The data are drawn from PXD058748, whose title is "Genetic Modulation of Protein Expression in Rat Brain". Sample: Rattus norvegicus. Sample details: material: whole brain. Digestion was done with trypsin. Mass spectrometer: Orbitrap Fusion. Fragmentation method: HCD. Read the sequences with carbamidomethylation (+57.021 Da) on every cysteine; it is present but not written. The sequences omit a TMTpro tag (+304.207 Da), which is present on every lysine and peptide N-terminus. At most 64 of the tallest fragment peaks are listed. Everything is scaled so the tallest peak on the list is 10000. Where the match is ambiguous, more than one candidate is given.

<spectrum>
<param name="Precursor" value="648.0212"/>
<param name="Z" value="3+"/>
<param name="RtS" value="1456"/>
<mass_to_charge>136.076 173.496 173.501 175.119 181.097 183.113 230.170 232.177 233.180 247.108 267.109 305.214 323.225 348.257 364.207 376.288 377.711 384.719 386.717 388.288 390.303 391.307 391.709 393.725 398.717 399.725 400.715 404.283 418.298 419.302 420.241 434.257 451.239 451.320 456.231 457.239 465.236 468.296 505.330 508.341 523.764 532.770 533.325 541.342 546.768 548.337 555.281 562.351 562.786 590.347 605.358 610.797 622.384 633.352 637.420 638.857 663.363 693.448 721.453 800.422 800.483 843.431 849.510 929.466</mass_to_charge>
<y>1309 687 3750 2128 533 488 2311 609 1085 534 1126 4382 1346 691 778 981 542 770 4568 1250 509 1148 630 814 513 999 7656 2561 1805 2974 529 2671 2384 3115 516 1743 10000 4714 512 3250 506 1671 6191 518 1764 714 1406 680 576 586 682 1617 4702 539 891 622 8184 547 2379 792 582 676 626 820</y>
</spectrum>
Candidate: VHEQDQTYSVK
Estimated confidence: probable
Modifications: only the fixed ones | Chemical formula: C73[13C]14H138N18[15N]4O27 | Bond coverage: 7 of 10 | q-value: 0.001 | Protein's organism: Rattus norvegicus | Measured neutral mass: 1941.042 Da
Peaks accounted for:
305.21 intact tag
451.32 y_1
404.28 b_1
457.24 b_5(2+)
136.08 Y immonium
399.73 b_4(2+)
376.29 a_1
637.42 y_3
800.48 y_4
562.79 b_7-H2O(2+)
541.34 b_2